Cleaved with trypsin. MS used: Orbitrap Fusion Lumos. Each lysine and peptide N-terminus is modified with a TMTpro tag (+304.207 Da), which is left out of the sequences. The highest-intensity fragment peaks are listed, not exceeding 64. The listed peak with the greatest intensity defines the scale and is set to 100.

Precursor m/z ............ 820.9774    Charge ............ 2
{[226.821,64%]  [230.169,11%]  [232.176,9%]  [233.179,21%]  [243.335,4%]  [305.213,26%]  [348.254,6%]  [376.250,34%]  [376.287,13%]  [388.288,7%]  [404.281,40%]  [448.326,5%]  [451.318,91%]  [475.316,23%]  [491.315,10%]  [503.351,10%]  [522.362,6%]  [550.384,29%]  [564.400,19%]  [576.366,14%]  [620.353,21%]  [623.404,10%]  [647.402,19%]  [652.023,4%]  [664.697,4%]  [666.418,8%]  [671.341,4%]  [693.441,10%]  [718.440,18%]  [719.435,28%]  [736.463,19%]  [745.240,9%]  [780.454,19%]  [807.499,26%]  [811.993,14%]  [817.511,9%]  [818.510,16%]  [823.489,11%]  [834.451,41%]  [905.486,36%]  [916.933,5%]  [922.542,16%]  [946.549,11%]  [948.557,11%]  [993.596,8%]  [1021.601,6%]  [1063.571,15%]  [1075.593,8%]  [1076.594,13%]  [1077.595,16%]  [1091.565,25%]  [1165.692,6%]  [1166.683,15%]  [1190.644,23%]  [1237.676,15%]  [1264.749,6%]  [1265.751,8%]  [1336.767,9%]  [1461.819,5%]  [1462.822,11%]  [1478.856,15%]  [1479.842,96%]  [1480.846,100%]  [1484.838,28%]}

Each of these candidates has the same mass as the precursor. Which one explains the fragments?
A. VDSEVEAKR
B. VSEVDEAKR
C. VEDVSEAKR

Answer: B (VSEVDEAKR).

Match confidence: strong, 95%
Fragment annotation:
whole tag: 305.213
a1: 376.287
b1: 404.281
b2: 491.315
b3: 620.353
b4: 719.435
y4: 807.499
b5: 834.451
y5-17: 905.486
y5: 922.542
y6: 1021.601
y8: 1237.676
Likely interfering peptide: AVTAAVEELK/2 at m/z 820.00, with y1 451.318, b2 475.316, y2 564.400, b3 576.366, b4 647.402, b5 718.440, b6 817.511, b7 946.549, b8 1075.593